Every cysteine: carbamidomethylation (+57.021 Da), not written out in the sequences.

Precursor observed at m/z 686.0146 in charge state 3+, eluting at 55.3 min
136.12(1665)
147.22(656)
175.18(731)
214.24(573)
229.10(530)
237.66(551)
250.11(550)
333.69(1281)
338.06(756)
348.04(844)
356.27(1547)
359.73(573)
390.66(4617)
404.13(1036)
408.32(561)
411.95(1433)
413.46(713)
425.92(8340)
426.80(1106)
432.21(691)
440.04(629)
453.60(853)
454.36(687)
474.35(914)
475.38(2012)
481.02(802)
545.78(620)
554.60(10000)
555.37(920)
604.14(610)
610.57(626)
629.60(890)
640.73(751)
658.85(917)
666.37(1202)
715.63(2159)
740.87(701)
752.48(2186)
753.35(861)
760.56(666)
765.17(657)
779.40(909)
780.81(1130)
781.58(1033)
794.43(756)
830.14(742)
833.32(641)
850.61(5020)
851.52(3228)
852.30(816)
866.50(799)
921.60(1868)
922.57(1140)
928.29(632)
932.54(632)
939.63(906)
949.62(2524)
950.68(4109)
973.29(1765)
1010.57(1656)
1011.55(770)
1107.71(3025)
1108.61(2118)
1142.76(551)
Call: [Carbamyl]-LHRSELAVPGSNPTFMEK
P(correct): 0.75
Observed mass: 2055.022 Da
Peak annotations: 147.22 is y1, 333.69 is b5²⁺, 390.66 is b6²⁺, 425.92 is b7²⁺, 475.38 is b8²⁺, 554.60 is y10²⁺ or y4, 604.14 is y11²⁺, 666.37 is b5, 752.48 is y6, 753.35 is y6 isotope, 760.56 is y14²⁺, 779.40 is b6, 850.61 is b7, 851.52 is b7 isotope, 866.50 is y7, 921.60 is a8, 932.54 is b8-NH3, 949.62 is b8, 950.68 is y17²⁺, 1010.57 is y9, 1011.55 is y9 isotope, 1107.71 is y10, 1108.61 is y10 isotope

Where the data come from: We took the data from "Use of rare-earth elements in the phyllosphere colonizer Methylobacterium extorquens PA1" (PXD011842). Derived from Methylorubrum extorquens PA1. Sample details: strain: PA1; material: bacterial cells. The enzyme used for digestion was trypsin. Mass spectrometer: Orbitrap Fusion. Fragmentation method: HCD. MS2 resolution: low (0.5 m/z tolerance).